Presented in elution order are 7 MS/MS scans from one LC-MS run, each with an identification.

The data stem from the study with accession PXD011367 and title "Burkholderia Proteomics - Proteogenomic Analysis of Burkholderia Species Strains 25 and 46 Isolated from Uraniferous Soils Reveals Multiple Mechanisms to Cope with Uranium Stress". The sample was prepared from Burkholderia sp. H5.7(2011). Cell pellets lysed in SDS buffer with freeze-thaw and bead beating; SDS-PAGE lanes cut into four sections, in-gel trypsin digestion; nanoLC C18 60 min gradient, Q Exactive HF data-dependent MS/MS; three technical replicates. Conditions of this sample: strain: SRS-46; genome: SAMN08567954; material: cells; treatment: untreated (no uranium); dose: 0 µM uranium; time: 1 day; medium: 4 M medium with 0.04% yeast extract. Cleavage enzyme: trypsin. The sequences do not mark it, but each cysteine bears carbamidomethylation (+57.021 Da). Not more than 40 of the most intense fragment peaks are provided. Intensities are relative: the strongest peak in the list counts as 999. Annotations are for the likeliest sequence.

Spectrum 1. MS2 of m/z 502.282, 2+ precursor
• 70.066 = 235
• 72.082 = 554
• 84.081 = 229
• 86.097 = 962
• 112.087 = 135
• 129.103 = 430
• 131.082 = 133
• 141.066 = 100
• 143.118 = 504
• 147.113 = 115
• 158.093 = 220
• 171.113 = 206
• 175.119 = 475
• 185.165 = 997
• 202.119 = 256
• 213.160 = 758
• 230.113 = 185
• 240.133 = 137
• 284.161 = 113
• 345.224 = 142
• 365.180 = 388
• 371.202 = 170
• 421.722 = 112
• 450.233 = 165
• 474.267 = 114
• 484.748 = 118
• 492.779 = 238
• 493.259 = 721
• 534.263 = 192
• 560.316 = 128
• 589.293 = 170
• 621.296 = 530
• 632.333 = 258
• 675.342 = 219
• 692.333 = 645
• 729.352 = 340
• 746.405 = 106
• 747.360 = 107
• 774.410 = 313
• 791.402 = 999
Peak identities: 72.082 imm V, 86.097 imm L/I, 112.087 imm R-NH3, 143.118 int(VA-CO), 158.093 y1-NH3, 171.113 int(VA), 175.119 y1, 185.165 a2, 213.160 b2, 534.263 y5, 621.296 y6, 692.333 y7, 791.402 y8
Assignment: VIVASGTSNR
Probability correct: 0.99
Measured neutral mass: 1002.549 Da; Order not shown by the fragments: V1-I2, G6-N9

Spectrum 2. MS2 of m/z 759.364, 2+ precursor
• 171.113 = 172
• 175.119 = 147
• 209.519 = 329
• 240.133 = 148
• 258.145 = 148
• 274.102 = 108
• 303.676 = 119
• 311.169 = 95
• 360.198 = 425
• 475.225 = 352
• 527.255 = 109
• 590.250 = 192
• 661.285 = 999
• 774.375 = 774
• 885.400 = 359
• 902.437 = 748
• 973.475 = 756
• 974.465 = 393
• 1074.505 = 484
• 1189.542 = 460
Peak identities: 171.113 b2, 175.119 y1, 240.133 b3-H2O, 258.145 b3, 274.102 int(SAD), 311.169 b4-H2O, 360.198 y3, 475.225 y4, 590.250 y5, 661.285 y6, 774.375 y7, 885.400 y8-NH3, 902.437 y8, 973.475 y9, 1074.505 y10, 1189.542 y11
Assignment: LGSADTAQLADDANR
Probability correct: 0.99
Measured neutral mass: 1516.713 Da; Order not shown by the fragments: L1-G2, A13-N14

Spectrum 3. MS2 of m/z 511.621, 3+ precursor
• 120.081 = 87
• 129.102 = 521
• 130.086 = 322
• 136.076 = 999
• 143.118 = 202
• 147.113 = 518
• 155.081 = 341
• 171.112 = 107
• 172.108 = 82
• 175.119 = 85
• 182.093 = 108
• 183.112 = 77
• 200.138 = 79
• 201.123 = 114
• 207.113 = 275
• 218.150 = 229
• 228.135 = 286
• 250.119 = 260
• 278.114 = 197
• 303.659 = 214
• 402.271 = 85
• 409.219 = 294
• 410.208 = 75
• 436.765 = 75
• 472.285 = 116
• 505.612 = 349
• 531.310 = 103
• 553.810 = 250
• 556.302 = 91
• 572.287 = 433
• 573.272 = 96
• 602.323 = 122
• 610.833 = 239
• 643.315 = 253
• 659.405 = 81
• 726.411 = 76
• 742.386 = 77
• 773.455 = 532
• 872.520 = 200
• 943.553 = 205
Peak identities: 129.102 y1-H2O, 130.086 y1-NH3, 136.076 imm Y, 143.118 int(AV-CO), 147.113 y1, 171.112 int(AV), 172.108 a2, 182.093 b2-H2O, 200.138 y2-H2O, 201.123 y2-NH3, 218.150 y2, 228.135 int(LN), 250.119 int(NY-CO), 278.114 int(NY), 402.271 y4, 409.219 b4-H2O, 410.208 b4-NH3, 436.765 y8++, 472.285 y9++, 505.612 precursor-H2O+++, 531.310 y5, 553.810 y10++, 572.287 b5-H2O, 573.272 b5-NH3, 602.323 y11-NH3++, 610.833 y11++, 643.315 b6-H2O, 659.405 y6, 742.386 b7-H2O, 773.455 y7, 872.520 y8, 943.553 y9
Assignment: QALNYAVNKEALAK
Probability correct: 0.99
Measured neutral mass: 1531.841 Da; Order not shown by the fragments: Q1-L3, A11-L12

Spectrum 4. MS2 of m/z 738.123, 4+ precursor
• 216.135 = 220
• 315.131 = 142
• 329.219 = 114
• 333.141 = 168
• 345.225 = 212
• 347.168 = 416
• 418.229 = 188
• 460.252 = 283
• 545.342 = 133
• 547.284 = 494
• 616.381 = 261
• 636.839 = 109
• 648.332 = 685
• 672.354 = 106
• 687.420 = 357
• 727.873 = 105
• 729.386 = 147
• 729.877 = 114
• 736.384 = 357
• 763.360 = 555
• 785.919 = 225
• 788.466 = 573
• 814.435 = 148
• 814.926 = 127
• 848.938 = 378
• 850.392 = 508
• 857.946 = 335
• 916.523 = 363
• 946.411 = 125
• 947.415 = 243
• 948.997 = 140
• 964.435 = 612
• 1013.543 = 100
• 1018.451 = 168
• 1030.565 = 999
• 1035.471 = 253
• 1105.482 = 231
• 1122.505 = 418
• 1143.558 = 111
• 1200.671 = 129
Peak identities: 216.135 int(SK), 329.219 b3, 347.168 y3, 460.252 y4, 547.284 y5, 636.839 b11++, 648.332 y6, 672.354 b12++, 727.873 b13-NH3++, 736.384 b13++, 763.360 y7, 785.919 b14++, 814.435 b15++, 848.938 b16-H2O++, 850.392 y8, 857.946 b16++, 947.415 y9-NH3, 948.997 b18-H2O++, 964.435 y9, 1018.451 y10-NH3, 1035.471 y10, 1105.482 y11-NH3, 1122.505 y11
Assignment: ISKPCTTNKEIAQVGSISANSDTSIGDR
Probability correct: 0.99
Measured neutral mass: 2948.463 Da; Order not shown by the fragments: I1-K3, P4-I11, G26-R28
Probable second peptide in the scan: TSSGINQTAATVGLR [z=2] - 333.141 b4, 345.225 y3, 545.342 y5, 616.381 y6, 687.420 y7, 788.466 y8, 916.523 y9, 1030.565 y10, 1200.671 y12

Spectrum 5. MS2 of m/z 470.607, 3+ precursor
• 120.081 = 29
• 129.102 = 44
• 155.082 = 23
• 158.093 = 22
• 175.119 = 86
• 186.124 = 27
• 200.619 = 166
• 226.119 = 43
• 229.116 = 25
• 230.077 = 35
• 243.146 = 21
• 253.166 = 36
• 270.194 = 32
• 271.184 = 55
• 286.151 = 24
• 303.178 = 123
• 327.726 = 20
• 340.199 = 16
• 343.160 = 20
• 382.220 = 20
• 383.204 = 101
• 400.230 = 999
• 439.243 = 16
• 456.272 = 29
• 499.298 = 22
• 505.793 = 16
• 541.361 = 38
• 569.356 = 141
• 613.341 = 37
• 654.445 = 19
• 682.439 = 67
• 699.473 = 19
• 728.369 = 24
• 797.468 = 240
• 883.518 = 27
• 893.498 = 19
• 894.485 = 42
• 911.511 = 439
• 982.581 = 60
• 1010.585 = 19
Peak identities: 155.082 int(PG), 158.093 y1-NH3, 175.119 y1, 200.619 y4++, 226.119 int(PGA), 230.077 int(DN), 253.166 b2-NH3, 270.194 b2, 286.151 y3-NH3, 303.178 y3, 343.160 int(LDN), 382.220 y4-H2O, 383.204 y4-NH3, 400.230 y4, 439.243 b3-NH3, 456.272 b3, 499.298 y5, 505.793 b8++, 541.361 a4, 569.356 b4, 613.341 y6, 654.445 a5, 682.439 b5, 728.369 y7, 797.468 b6, 883.518 a7, 893.498 b7-H2O, 894.485 b7-NH3, 911.511 b7, 982.581 a8, 1010.585 b8
Assignment: IRWILDNVPGAR
Probability correct: 0.99
Measured neutral mass: 1408.799 Da; Order not shown by the fragments: I1-R2, G10-A11

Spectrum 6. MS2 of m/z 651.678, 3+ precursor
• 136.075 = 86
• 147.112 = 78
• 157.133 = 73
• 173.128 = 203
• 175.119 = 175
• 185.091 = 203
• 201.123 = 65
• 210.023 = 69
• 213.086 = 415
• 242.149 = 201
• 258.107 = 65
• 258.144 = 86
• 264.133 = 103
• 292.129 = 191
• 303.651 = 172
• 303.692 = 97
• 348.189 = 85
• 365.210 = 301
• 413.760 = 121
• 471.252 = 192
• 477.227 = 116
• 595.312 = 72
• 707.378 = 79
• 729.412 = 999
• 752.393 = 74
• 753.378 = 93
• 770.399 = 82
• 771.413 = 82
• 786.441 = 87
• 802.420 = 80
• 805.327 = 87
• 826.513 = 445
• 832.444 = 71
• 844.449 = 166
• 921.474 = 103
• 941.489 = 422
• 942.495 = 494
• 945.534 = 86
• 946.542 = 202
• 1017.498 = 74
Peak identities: 147.112 y1, 185.091 int(PD-CO), 213.086 int(PD), 242.149 b2, 258.107 int(QE), 258.144 y2-H2O, 365.210 y7++, 471.252 y9++, 595.312 b5-NH3, 729.412 y7, 752.393 b7-H2O, 753.378 b7-NH3, 770.399 b7, 844.449 y8, 941.489 y9, 942.495 y9 13C
Assignment: QILQETGLEPDPATLAEK
Probability correct: 0.90
Measured neutral mass: 1952.012 Da; Order not shown by the fragments: Q1-I2, L3-G7, L8-E9, P12-E17

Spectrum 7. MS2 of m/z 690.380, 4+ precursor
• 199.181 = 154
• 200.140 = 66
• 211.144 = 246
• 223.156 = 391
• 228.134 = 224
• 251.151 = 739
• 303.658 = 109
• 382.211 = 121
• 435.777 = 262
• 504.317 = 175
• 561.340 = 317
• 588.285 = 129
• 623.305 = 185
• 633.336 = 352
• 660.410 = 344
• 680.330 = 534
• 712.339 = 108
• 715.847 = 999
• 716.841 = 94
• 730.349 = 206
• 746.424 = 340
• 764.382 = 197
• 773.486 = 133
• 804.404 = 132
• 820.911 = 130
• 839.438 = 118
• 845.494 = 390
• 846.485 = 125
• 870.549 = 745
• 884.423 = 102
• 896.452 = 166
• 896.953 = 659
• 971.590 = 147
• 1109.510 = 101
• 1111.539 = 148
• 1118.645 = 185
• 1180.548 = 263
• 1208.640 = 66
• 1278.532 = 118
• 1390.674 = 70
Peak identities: 211.144 int(LP), 223.156 a2, 251.151 b2, 435.777 y8++, 504.317 y4, 561.340 y5, 623.305 b12++, 660.410 y6, 680.330 b13++, 715.847 b14++, 764.382 b15++, 773.486 y7, 820.911 b16++, 870.549 y8, 971.590 y9, 1118.645 y10
Assignment: HLPEM[Oxidation]AAHTGLANAPIFTPIVGPFLK
Probability correct: 0.90
Measured neutral mass: 2757.491 Da; Order not shown by the fragments: H1-L2, P3-A12, P23-K26